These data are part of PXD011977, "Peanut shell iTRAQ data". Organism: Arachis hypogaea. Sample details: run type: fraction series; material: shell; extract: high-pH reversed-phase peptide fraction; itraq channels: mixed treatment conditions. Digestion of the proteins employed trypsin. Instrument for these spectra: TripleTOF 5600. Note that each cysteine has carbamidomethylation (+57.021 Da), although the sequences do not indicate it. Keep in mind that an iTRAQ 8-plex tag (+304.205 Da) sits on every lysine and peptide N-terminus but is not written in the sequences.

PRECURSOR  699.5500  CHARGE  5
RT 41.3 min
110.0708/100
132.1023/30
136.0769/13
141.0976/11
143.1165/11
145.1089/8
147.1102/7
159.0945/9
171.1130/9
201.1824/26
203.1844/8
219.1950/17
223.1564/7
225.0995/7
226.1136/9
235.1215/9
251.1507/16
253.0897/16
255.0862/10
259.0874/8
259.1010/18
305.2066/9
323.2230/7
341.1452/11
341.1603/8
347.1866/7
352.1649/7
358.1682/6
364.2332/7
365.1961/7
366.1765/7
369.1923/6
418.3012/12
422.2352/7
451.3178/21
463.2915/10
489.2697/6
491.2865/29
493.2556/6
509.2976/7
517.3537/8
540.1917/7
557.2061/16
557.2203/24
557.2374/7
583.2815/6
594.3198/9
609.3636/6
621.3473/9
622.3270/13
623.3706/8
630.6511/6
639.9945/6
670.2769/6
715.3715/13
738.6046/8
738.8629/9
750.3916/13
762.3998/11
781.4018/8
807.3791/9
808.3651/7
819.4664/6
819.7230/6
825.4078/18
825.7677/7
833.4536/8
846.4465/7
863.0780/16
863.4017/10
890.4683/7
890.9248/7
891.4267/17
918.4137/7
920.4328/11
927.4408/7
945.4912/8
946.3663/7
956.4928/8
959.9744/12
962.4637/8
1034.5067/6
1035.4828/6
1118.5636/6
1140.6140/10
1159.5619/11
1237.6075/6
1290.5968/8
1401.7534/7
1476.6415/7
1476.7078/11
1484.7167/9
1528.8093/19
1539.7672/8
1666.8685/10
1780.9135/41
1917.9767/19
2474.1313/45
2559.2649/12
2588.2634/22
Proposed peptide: WMQPDRPTLVHDHPQDTDLHLNQLGLL - 99%
Monoisotopic mass: 3492.7879 Da
Bond coverage: 13 of 26
Residues the ladder does not order: P4-D5, P7-L9, P14-D18, H20-L26
Labelled peaks: 132.1023 is y1+ | 491.2865 is b1+ | 622.3270 is b2+ | 750.3916 is b3+ | 962.4637 is b5+ | 1118.5636 is b6+ | 715.3715 is b9++ | 1528.8093 is b10+ | 833.4536 is b11++ | 1780.9135 is b12+ | 594.3198 is b12+++ | 1917.9767 is b13+ | 639.9945 is b13+++ | 1237.6075 is b18++ | 825.4078 is b18+++ | 863.0780 is b19+++ | 463.2915 is a1+ | 341.1452 is int(QPD) | 364.2332 is int(LHL) | 365.1961 is int(HLN) | 366.1765 is int(DLH) | 493.2556 is int(HLNQ) | 557.2203 is int(PQDTD) | 110.0708 is imm. H | 159.0945 is imm. W